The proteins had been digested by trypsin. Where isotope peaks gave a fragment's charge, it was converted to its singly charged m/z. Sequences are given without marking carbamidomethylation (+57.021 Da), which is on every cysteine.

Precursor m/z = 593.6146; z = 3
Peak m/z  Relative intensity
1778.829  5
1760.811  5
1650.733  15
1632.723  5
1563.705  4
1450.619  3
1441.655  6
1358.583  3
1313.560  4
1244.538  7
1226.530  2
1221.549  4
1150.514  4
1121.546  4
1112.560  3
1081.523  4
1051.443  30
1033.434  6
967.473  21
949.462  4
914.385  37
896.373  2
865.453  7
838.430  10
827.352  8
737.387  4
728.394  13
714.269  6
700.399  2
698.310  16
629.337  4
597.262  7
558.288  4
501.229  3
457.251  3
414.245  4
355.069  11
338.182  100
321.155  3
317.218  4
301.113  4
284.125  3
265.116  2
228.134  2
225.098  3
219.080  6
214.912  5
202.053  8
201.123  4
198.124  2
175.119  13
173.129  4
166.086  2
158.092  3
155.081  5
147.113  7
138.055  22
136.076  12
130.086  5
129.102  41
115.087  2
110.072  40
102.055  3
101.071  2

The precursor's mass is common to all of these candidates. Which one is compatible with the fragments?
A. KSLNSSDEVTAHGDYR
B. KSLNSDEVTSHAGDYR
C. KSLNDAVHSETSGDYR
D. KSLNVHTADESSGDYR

KSLNDAVHSETSGDYR, option C.

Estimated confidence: 99%
Peak assignments:
102.055 → Imm-E
110.072 → Imm-H
136.076 → Imm-Y
158.092 → y1-NH3
173.129 → int SL-CO
175.119 → y1
198.124 → b2-H2O
201.123 → int SL
225.098 → int HS
228.134 → int LN
301.113 → int NDA
321.155 → y2-NH3
338.182 → y2
558.288 → b5
597.262 → y5
698.310 → y6
700.399 → a7
728.394 → b7
827.352 → y7
865.453 → b8
896.373 → y8-H2O
914.385 → y8
1033.434 → y9-H2O
1051.443 → y9
1081.523 → b10
1150.514 → y10
1221.549 → y11
1441.655 → b14
1450.619 → y13
1563.705 → y14
1632.723 → y15-H2O
1650.733 → y15
1778.829 → parent